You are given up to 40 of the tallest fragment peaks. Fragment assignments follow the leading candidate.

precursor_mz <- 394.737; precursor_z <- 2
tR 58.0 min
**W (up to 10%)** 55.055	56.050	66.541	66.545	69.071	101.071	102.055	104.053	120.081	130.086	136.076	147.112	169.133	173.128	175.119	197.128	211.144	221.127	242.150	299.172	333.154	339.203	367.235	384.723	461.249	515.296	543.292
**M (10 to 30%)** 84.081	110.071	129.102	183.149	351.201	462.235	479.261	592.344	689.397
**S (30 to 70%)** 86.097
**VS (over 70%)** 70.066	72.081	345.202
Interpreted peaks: 72.081 -> imm. V; 345.202 -> y6^2+; 70.066 -> imm. P; 86.097 -> imm. L/I; 689.397 -> y6; 592.344 -> y5; 183.149 -> PL-CO internal; 479.261 -> y4; 129.102 -> y1-H2O; 84.081 -> imm. K-NH3; 351.201 -> y3; 462.235 -> y4-NH3; 169.133 -> a2; 211.144 -> PL internal; 147.112 -> y1; 339.203 -> PLQ internal; 130.086 -> y1-NH3; 120.081 -> imm. F; 461.249 -> y4-H2O; 197.128 -> b2; 101.071 -> imm. Q; 333.154 -> QGF internal; 543.292 -> PLQGF internal; 299.172 -> LQG internal; 242.150 -> LQ internal
Top hit: VPLQGFK
Conf.: firm, 99%
Elemental formula: C38H61N9O9
Calculated monoisotopic mass: 787.4592 Da
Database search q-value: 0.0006

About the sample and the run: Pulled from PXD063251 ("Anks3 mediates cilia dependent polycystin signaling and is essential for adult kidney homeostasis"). This sample is of Mus musculus origin. The study asks how Anks3 mediates cilia-dependent polycystin signaling in the kidney. Anks3 was immunoprecipitated from primary kidney cell cultures of an inducible Pkd1 conditional mouse line, with (Pkd1 knockout) or without (wild type) in vitro doxycycline induction, three mice each. The Anks3 interactors and phosphorylation changes were compared by label-free proteomics. Conditions of this sample: strain: Pkd1 flox/flox; Pax8rtTA; TetOCre; material: primary kidney cell culture; extract: anti-Anks3 immunoprecipitate, 75 kDa gel band. The digesting enzyme was trypsin. Acquisition instrument: Q Exactive Plus.